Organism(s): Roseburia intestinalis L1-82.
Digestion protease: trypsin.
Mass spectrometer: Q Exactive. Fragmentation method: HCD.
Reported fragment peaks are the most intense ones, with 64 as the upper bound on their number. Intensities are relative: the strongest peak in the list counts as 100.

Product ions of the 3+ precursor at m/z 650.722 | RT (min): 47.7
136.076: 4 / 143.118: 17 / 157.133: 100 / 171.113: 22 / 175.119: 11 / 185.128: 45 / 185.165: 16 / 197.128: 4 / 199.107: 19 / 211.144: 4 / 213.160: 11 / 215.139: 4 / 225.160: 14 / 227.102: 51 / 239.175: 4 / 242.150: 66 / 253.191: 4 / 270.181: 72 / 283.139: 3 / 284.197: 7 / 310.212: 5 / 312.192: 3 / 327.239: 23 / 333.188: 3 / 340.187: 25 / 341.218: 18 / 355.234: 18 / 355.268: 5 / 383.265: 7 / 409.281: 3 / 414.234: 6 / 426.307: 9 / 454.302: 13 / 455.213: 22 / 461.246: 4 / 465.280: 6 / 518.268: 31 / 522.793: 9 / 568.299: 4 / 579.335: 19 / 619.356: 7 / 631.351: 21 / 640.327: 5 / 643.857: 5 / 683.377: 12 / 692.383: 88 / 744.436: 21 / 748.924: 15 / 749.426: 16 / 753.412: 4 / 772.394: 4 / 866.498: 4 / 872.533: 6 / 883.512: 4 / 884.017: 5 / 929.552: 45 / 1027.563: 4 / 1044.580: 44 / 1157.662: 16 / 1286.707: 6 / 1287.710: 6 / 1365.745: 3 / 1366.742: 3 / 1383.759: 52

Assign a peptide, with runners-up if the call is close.
AIGLVIPELN(deam)GKLIGSAQR (99%)

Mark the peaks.
175.119 -> y1; 461.246 -> y4; 518.268 -> y5; 631.351 -> y6; 744.436 -> y7; 872.533 -> y8; 929.552 -> y9; 465.280 -> y9(2+); 1044.580 -> y10; 522.793 -> y10(2+); 1157.662 -> y11; 579.335 -> y11(2+); 1286.707 -> y12; 643.857 -> y12(2+); 1383.759 -> y13; 692.383 -> y13(2+); 748.924 -> y14(2+); 883.512 -> y17(2+); 185.128 -> b2; 242.150 -> b3; 355.234 -> b4; 454.302 -> b5; 1365.745 -> y13-18; 1366.742 -> y13-17; 683.377 -> y13-18(2+); 157.133 -> a2; 327.239 -> a4; 426.307 -> a5; 143.118 -> internal-IG-28; 171.113 -> internal-IG; 185.165 -> internal-LV-28; 199.107 -> internal-PE-28; 211.144 -> internal-IP; 213.160 -> internal-LV; 227.102 -> internal-PE; 270.181 -> internal-GLV; 284.197 -> internal-IGL; 310.212 -> internal-VIP; 340.187 -> internal-IPE; 355.268 -> internal-KLI; 383.265 -> internal-IGLV; 414.234 -> internal-LN(deam)GK; 455.213 -> internal-PELN(deam); 640.327 -> internal-PELN(deam)GK; 749.426 -> y14(2+) isotope; 884.017 -> y17(2+) isotope; 1287.710 -> y12 isotope

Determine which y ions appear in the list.
y1, y4, y5, y6, y7, y8, y9, y10, y11, y12, y13, y14 and y17.